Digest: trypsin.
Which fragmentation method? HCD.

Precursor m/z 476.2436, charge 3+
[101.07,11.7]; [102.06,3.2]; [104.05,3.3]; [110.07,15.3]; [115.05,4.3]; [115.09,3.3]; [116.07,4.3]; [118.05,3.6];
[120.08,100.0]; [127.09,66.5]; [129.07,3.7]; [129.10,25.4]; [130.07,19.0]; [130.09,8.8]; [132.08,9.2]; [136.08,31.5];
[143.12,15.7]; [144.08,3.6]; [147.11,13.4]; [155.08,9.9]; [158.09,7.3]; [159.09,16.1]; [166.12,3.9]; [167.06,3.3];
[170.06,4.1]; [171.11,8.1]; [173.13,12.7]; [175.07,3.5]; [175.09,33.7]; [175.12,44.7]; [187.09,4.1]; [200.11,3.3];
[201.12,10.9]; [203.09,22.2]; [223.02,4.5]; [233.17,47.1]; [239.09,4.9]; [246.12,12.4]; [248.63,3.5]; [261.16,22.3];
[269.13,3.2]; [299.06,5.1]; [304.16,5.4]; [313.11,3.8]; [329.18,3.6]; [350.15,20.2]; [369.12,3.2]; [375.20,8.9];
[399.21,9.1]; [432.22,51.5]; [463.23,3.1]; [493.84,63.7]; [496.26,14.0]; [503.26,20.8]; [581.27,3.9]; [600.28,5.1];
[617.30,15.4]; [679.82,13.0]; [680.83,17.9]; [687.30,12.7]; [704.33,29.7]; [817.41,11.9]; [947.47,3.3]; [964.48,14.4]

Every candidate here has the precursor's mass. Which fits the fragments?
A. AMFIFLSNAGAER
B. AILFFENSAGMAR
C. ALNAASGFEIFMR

Answer: A

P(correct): 99%
Annotation:
- internal-AG-CO, 101.07
- E immonium, 102.06
- M immonium, 104.05
- F immonium, 120.08
- internal-AG, 129.07
- y1-NH3, 158.09
- internal-LS-CO, 173.13
- a2, 175.09
- y1, 175.12
- internal-LS, 201.12
- b2, 203.09
- internal-FI-CO, 233.17
- internal-FI, 261.16
- y2, 304.16
- b3, 350.15
- y3, 375.20
- y4, 432.22
- b4, 463.23
- y5, 503.26
- y6-NH3, 600.28
- y6, 617.30
- y7-NH3, 687.30
- y7, 704.33
- y8, 817.41
- y9-NH3, 947.47
- y9, 964.48